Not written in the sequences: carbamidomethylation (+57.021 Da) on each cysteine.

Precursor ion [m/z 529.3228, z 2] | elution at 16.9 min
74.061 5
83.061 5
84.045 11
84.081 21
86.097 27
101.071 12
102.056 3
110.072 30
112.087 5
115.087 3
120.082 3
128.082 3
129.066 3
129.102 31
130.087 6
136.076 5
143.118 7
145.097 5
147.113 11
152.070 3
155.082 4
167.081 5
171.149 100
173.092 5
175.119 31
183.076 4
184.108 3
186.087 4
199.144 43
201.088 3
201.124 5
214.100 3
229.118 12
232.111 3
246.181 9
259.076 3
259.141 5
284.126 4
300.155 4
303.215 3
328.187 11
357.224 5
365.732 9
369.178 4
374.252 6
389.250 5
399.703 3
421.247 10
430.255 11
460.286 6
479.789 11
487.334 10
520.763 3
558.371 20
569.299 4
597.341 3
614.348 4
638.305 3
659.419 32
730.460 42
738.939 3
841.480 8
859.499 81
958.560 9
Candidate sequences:
#1 VVEATAIAKR 0.99
Mods: none; Share of listed intensity explained: 73%; Cleavages seen: 9 of 9; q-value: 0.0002; Precursor neutral mass: 1056.631 Da; Order not fixed by the main ion series: none
Matched peaks:
imm. T: 74.061
imm. E-H2O: 84.045
imm. K-NH3: 84.081
imm. L/I: 86.097
imm. E: 102.056
imm. R-NH3: 112.087
internal AT-CO: 145.097
internal AT-H2O: 155.082
a2+: 171.149
internal AT: 173.092
y1+: 175.119
internal EA-H2O: 183.076
b2+: 199.144
internal EA: 201.088
internal VE-CO: 201.124
internal VE: 229.118
internal VEA: 300.155
y2+: 303.215
b3+: 328.187
y3-NH3+: 357.224
y7++: 365.732
y3+: 374.252
y8-H2O++: 421.247
y8++: 430.255
y9++: 479.789
y4+: 487.334
y5+: 558.371
y6+: 659.419
y7+: 730.460
y8+: 859.499
y9+: 958.560

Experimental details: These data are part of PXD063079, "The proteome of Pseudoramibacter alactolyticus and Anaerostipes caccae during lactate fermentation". Organisms in this study: Anaerostipes caccae and Pseudoramibacter alactolyticus. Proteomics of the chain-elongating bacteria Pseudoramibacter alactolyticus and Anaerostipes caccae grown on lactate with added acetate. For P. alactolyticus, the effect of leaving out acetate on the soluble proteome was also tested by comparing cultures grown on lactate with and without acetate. Recorded for this sample: material: cells; time: mid-exponential phase. Proteolysis was carried out with trypsin. Fragmentation: HCD; instrument: Q Exactive.